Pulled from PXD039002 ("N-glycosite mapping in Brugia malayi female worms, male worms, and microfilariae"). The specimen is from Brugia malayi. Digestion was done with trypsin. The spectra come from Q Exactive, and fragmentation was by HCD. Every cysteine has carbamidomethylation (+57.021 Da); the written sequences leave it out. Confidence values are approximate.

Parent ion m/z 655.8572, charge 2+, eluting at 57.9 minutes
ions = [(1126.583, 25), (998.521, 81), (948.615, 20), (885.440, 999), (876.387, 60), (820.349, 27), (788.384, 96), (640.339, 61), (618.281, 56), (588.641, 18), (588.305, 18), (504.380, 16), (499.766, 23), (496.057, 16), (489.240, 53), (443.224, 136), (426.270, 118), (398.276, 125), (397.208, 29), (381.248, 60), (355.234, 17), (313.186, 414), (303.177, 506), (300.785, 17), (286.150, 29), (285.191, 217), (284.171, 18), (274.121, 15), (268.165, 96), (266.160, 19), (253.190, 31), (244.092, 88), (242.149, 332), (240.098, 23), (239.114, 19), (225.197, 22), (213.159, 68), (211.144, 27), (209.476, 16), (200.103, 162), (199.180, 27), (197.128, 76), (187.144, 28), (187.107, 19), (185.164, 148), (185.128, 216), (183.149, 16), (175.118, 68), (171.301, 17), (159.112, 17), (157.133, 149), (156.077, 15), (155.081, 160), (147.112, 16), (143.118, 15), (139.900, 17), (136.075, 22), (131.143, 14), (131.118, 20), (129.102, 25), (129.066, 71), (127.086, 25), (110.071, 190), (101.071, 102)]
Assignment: IAGALPGIEADQR (0.99)
Mods: none | Molecular formula: C56H95N17O19 | Monoisotopic mass: 1309.6990 Da | Error: +0.6 ppm | Share of listed intensity explained: 79%
Ion assignments: [(885.440, "y8"), (303.177, "y2"), (313.186, "b4"), (242.149, "b3"), (285.191, "a4"), (185.128, "b2"), (200.103, "int(AGA)"), (155.081, "int(PG)"), (157.133, "a2"), (443.224, "y8²⁺"), (398.276, "a5"), (426.270, "b5"), (101.071, "immonium Q"), (268.165, "int(LPG)"), (788.384, "y7"), (244.092, "int(DQ)"), (998.521, "y9"), (129.066, "int(AG)"), (175.118, "y1"), (381.248, "int(LPGI)"), (618.281, "y5"), (489.240, "y4"), (286.150, "y2-NH3"), (397.208, "int(PGIE)"), (211.144, "int(LP)"), (127.086, "int(PG-CO)"), (1126.583, "y11"), (499.766, "y9²⁺"), (183.149, "int(LP-CO)")]